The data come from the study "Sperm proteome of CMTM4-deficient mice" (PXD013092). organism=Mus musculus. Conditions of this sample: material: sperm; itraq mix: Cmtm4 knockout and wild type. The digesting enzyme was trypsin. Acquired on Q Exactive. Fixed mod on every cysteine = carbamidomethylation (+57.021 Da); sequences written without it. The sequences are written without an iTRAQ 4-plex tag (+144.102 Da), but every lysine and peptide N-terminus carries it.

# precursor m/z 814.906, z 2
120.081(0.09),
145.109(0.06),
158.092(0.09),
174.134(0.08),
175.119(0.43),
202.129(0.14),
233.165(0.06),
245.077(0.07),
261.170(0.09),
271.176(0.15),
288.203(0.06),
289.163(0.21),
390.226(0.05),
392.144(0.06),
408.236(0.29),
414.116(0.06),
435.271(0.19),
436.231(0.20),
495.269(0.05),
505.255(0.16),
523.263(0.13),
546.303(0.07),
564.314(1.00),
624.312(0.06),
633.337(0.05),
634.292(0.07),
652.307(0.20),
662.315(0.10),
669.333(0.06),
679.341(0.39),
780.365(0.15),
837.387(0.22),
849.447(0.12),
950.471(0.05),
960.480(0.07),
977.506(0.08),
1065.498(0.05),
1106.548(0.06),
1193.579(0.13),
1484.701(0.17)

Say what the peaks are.
175.119 is y1, 288.203 is y2, 435.271 is y3, 564.314 is y4, 679.341 is y5, 849.447 is y7, 977.506 is y8, 1106.548 is y9, 1193.579 is y10, 202.129 is b1, 289.163 is b2, 436.231 is b3, 523.263 is b4, 652.307 is b5, 780.365 is b6, 837.387 is b7, 950.471 is b8, 1065.498 is b9, 158.092 is y1-NH3, 271.176 is y2-NH3, 546.303 is y4-H2O, 662.315 is y5-NH3, 960.480 is y8-NH3, 505.255 is b4-H2O, 634.292 is b5-H2O, 174.134 is a1, 261.170 is a2, 408.236 is a3, 495.269 is a4, 624.312 is a5, 245.077 is int(N(+0.98)E), 392.144 is int(N(+0.98)EF), 120.081 is immonium F, 145.109 is cleaved tag

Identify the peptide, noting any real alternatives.
GSFSEQGIN(+0.98)EFLR, probability 0.99

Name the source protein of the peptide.
Protein disulfide-isomerase A6 (Pdia6, Q922R8), residues 374 to 386.

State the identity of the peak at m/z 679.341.
Identity of m/z 679.341: y5 - the last 5 residues (NEFLR), charge 1+.

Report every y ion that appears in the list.
y1, y2, y3, y4, y5, y7, y8, y9 and y10.

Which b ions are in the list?
b1, b2, b3, b4, b5, b6, b7, b8 and b9.